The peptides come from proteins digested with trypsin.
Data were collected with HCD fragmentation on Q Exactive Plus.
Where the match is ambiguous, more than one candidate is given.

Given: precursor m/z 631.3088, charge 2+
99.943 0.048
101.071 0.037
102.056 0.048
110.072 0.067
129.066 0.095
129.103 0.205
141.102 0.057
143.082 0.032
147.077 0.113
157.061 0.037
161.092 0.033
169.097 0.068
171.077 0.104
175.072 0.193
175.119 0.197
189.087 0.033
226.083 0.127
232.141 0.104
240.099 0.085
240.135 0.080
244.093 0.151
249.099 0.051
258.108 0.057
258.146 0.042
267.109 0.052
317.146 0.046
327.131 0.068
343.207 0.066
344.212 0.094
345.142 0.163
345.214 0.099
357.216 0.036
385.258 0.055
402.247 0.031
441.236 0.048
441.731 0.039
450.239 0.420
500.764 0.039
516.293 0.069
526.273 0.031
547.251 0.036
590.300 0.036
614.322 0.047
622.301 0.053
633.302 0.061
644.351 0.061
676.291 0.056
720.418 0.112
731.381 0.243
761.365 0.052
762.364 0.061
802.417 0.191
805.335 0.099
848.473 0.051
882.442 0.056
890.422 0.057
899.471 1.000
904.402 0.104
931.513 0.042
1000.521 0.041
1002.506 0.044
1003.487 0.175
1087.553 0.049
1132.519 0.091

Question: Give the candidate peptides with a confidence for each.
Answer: SSSTPASQNNLR
Est. probability: 0.99

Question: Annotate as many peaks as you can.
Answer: 101.071 (imm. Q); 141.102 (int(PA-CO)); 147.077 (a2+); 157.061 (b2-H2O+); 161.092 (int(ST-CO)); 169.097 (int(PA)); 171.077 (int(ST-H2O)); 175.072 (b2+); 175.119 (y1+); 189.087 (int(ST)); 244.093 (b3-H2O+); 345.142 (b4-H2O+); 402.247 (y3+); 441.236 (y8-H2O++); 441.731 (y8-NH3++); 450.239 (y8++); 500.764 (y9++); 516.293 (y4+); 622.301 (precursor-H2O++); 644.351 (y5+); 731.381 (y6+); 802.417 (y7+); 882.442 (y8-NH3+); 899.471 (y8+); 1000.521 (y9+); 1087.553 (y10+)

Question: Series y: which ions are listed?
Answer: y1, y3, y4, y5, y6, y7, y8, y9 and y10.

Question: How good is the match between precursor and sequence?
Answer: Using the theoretical m/z of 631.3102, one obtains an error of -2.2 ppm.

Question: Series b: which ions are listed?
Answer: b2.

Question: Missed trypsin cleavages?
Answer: None.